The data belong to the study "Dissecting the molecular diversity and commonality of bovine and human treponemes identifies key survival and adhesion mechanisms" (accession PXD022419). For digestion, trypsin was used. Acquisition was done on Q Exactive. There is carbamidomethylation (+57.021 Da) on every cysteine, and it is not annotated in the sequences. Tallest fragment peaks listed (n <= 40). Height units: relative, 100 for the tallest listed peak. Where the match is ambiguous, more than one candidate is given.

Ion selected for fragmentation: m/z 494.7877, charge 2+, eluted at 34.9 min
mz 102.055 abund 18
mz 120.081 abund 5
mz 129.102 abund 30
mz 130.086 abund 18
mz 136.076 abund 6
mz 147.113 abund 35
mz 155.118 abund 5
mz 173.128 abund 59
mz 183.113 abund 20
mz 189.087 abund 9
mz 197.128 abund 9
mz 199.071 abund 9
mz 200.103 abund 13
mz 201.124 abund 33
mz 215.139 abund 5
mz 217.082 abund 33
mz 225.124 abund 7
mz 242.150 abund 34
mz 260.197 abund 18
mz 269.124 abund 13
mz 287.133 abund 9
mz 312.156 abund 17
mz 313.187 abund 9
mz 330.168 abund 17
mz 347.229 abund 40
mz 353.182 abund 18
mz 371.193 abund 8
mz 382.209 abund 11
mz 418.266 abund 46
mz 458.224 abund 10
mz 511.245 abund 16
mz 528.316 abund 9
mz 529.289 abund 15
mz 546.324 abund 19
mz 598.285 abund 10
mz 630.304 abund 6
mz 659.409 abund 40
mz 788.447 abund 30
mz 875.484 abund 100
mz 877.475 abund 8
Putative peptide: ISELQASIK - 0.99
Modified residues: none; Molecular formula: C43H77N11O15; Theoretical neutral mass: 987.5601 Da; Mass error: +0.8 ppm; Share of listed intensity explained: 87%; Bond coverage: 8 of 8; Observed mass: 987.561 Da
Fragment annotation: 102.055 Imm-E; 129.102 y1-18; 130.086 y1-17; 147.113 y1; 173.128 a2; 183.113 b2-18; 189.087 int. SE-28; 199.071 int. SE-18; 200.103 int. QA; 201.124 b2; 217.082 int. SE; 242.150 int. LQ; 260.197 y2; 269.124 int. QAS-18; 287.133 int. QAS; 312.156 b3-18; 313.187 int. LQA; 330.168 b3; 347.229 y3; 353.182 int. ELQ-18; 371.193 int. ELQ; 418.266 y4; 458.224 int. SELQ; 528.316 y5-18; 546.324 y5; 659.409 y6; 788.447 y7; 875.484 y8